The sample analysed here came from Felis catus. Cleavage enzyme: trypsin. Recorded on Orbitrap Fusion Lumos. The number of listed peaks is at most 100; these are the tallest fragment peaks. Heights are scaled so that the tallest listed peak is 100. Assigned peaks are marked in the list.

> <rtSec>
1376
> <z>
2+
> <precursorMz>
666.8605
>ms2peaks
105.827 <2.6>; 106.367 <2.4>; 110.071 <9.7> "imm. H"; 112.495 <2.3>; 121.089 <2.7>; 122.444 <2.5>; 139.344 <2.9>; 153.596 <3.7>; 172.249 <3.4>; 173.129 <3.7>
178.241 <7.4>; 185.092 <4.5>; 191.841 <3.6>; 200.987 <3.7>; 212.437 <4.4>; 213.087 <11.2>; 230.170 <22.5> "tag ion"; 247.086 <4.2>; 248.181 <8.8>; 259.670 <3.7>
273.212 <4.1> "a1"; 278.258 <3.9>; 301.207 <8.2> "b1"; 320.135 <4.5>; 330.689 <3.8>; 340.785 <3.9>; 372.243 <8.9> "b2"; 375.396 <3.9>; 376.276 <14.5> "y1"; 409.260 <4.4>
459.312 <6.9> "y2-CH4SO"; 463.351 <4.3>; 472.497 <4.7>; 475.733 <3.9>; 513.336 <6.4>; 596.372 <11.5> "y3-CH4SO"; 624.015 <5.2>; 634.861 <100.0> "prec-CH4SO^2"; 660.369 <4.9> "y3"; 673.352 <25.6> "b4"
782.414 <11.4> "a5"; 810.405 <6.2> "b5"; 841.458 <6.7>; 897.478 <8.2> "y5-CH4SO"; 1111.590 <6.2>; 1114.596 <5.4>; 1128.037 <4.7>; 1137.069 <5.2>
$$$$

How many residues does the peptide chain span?
It has 7 residues.

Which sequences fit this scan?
{"[TMT6plex]-AAWDHM[Oxidation]K[TMT6plex]": 0.99}